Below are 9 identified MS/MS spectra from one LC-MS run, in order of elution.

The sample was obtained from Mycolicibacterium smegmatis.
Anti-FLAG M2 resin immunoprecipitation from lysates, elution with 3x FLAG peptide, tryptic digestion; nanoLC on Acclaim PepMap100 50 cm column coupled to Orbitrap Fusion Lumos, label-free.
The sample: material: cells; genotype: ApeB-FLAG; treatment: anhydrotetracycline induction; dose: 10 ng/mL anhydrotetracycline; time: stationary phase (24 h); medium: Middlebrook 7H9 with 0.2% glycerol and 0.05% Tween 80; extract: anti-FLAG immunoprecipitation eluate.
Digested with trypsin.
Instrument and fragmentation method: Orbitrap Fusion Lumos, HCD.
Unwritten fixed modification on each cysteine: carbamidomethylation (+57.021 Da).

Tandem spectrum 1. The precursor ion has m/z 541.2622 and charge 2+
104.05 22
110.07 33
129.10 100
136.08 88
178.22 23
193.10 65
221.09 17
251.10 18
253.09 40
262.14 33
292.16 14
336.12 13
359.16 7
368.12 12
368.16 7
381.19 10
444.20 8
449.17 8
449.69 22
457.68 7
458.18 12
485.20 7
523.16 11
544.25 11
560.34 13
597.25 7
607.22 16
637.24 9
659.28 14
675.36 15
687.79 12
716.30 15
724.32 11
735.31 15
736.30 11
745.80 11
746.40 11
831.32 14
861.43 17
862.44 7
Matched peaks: y6 = 560.34 | y7 = 675.36 | y8 = 746.40 | y9 = 861.43 | b2 = 221.09 | b3 = 336.12 | y1-H2O = 129.10 | a2 = 193.10 | ADTA internal = 359.16 | imm Y = 136.08
Suggested sequence: GYDADTAAAVK 0.90

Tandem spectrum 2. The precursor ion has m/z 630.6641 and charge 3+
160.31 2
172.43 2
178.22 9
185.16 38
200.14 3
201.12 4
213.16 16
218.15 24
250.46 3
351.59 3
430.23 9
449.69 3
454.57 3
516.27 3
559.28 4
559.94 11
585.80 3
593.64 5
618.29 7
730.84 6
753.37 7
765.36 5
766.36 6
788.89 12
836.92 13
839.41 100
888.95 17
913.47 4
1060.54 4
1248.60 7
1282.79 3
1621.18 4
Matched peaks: y2 = 218.15 | y4 = 430.23 | y6 = 618.29 | y7 = 765.36 | y11 = 1248.60 | y13++ = 753.37 | y14++ = 788.89 | y15++ = 839.41 | y15+++ = 559.94 | y16++ = 888.95 | b2 = 213.16 | b15++ = 836.92 | y2-H2O = 200.14 | y2-NH3 = 201.12 | a2 = 185.16 | PEKFG internal = 559.28
Suggested sequence: IVTATREPEKFGMPDAK 0.99

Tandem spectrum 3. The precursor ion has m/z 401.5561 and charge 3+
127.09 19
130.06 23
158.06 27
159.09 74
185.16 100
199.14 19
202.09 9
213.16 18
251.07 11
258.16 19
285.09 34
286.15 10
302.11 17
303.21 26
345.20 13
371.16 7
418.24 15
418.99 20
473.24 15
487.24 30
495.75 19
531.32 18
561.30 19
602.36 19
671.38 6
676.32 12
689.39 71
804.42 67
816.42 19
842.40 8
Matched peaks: y2 = 303.21 | y3 = 418.24 | y4 = 531.32 | y5 = 602.36 | y6 = 689.39 | y6++ = 345.20 | y7 = 804.42 | y8++ = 495.75 | b2 = 213.16 | y6-H2O = 671.38 | y8-NH3++ = 487.24 | a2 = 185.16 | VW-CO internal = 258.16 | VW internal = 286.15 | WD internal = 302.11 | imm W = 159.09
Suggested sequence: IVWDSALDRK 0.99

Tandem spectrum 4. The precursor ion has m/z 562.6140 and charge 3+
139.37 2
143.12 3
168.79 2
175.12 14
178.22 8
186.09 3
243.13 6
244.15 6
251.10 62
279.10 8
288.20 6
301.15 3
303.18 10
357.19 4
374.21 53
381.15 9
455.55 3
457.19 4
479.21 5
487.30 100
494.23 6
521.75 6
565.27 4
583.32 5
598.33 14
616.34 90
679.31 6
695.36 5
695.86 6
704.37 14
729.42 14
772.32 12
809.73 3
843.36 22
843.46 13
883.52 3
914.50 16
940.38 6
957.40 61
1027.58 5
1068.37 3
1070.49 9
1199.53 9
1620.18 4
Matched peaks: y1 = 175.12 | y2 = 303.18 | y3 = 374.21 | y4 = 487.30 | y4++ = 244.15 | y5 = 616.34 | y6 = 729.42 | y7 = 843.46 | y8 = 914.50 | y9 = 1027.58 | y12++ = 704.37 | b2 = 279.10 | b6 = 772.32 | b7 = 843.36 | b8 = 957.40 | b8++ = 479.21 | b9 = 1070.49 | b10 = 1199.53 | y3-NH3 = 357.19 | y5-H2O = 598.33 | y12-H2O++ = 695.36 | y12-NH3++ = 695.86 | b8-NH3 = 940.38 | a2 = 251.10 | AN internal = 186.09 | IE internal = 243.13 | DQH internal = 381.15 | DQHL internal = 494.23
Suggested sequence: DYDQHLANIEIAQR 0.99

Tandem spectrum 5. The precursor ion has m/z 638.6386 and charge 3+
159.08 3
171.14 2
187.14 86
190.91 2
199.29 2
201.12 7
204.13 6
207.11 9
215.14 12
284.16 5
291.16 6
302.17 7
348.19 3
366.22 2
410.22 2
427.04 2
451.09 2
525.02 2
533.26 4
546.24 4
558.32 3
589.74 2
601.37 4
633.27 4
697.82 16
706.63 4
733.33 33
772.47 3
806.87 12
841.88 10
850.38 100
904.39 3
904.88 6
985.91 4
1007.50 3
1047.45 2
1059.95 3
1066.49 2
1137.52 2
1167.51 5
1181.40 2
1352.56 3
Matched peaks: y2 = 204.13 | y3 = 291.16 | y4 = 348.19 | y6 = 533.26 | y10 = 1066.49 | y11 = 1137.52 | y14++ = 697.82 | y15++ = 733.33 | y16++ = 806.87 | y17++ = 850.38 | b2 = 215.14 | b3 = 302.17 | y17-NH3++ = 841.88 | b3-H2O = 284.16 | a2 = 187.14 | IS internal = 201.12
Suggested sequence: TISFAGAEAFRDDANGSGK 0.99

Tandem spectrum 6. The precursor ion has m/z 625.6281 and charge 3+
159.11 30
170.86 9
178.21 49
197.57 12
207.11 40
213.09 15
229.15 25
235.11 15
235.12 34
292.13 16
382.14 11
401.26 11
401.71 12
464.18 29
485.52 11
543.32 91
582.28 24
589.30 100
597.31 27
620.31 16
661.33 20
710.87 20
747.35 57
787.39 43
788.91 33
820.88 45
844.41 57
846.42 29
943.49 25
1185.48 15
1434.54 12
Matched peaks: y5 = 543.32 | y8 = 844.41 | y9 = 943.49 | y11++ = 589.30 | y15++ = 747.35 | y16++ = 820.88 | b2 = 235.11 | a2 = 207.11 | DP internal = 213.09 | PH internal = 235.12 | SFG internal = 292.13
Suggested sequence: FSFGGSDPHVADDPSLAR 0.90

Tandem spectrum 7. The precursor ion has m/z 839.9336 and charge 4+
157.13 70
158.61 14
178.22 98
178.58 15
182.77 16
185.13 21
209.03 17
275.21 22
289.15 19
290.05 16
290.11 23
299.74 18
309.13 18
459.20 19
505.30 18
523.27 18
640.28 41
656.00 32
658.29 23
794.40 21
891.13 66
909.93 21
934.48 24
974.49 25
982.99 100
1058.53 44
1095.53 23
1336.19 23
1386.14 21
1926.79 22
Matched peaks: y2 = 275.21 | y4 = 505.30 | y16++ = 982.99 | y23++ = 1336.19 | y23+++ = 891.13 | b2 = 185.13 | b10 = 1095.53 | y16-NH3++ = 974.49 | a2 = 157.13
Suggested sequence: AIEDEKPPTNIALPHEGLTYRFPFDTEKK 0.90

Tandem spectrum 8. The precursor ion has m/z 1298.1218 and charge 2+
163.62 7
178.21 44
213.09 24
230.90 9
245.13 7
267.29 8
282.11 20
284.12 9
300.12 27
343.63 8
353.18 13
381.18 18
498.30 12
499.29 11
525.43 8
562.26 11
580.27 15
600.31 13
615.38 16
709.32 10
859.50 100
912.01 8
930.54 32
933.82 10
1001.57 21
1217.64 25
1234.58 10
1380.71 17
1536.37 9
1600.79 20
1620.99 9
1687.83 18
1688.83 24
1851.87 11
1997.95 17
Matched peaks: y5 = 615.38 | y7 = 859.50 | y8 = 930.54 | y9 = 1001.57 | y11 = 1217.64 | y12 = 1380.71 | y14 = 1600.79 | y15 = 1687.83 | y17 = 1997.95 | y4-H2O = 498.30 | y4-NH3 = 499.29 | b7-H2O = 580.27 | PD internal = 213.09 | PF internal = 245.13 | PDS-H2O internal = 282.11 | APD internal = 284.12 | PDS internal = 300.12 | PFVQQ internal = 600.31 | PDSVFY internal = 709.32 | y15 13C = 1688.83
Suggested sequence: GAAPDSVFYSGYYSEAAPFVQQLK 0.90

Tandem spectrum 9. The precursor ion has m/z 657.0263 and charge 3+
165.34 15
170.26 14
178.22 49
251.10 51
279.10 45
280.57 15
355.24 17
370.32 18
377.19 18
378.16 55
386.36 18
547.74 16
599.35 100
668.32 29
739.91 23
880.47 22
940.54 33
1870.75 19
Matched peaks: y5 = 599.35 | y8 = 940.54 | y13++ = 739.91 | b2 = 279.10 | b3 = 378.16 | a2 = 251.10
Suggested sequence: DYVIPQDVVEVIPDVLR 0.90